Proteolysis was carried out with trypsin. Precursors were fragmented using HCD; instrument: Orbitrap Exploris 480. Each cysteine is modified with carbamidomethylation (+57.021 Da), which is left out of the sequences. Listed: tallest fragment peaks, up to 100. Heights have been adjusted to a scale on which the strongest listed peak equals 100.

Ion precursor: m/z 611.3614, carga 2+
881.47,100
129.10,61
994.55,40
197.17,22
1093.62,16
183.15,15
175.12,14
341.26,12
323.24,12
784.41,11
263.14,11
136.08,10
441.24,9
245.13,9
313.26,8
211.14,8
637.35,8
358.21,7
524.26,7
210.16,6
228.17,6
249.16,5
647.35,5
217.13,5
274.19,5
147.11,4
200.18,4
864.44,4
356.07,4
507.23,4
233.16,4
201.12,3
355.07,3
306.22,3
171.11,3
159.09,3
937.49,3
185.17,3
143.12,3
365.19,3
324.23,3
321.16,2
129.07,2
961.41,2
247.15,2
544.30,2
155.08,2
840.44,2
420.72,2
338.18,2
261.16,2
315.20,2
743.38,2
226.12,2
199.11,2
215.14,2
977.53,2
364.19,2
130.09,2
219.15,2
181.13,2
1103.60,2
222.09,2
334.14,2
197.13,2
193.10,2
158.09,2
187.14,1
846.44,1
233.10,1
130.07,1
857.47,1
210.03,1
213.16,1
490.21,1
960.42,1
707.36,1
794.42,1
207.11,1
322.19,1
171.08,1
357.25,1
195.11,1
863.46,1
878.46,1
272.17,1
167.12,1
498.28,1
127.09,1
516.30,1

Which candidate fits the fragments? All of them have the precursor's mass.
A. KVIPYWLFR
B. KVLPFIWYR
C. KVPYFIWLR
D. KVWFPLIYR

Candidate B. The b and y ions that match come to 9 for A, 11 for B, 4 for C and 5 for D.

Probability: 99%
Identified fragments:
136.08 Imm-Y
158.09 y1-NH3
159.09 Imm-W
175.12 y1
185.17 internal-VL-CO
200.18 a2
210.16 b2-H2O
211.14 b2-NH3
213.16 internal-VL
217.13 internal-PF-CO
228.17 b2
233.16 internal-FI-CO
245.13 internal-PF
261.16 internal-FI
313.26 a3
321.16 y2-NH3
323.24 b3-H2O
324.23 b3-NH3
338.18 y2
341.26 b3
358.21 internal-LPF
441.24 y6(2+)
507.23 y3-NH3
524.26 y3
637.35 y4
707.36 internal-PFIWY
784.41 y5
864.44 y6-NH3
881.47 y6
977.53 y7-NH3
994.55 y7
1093.62 y8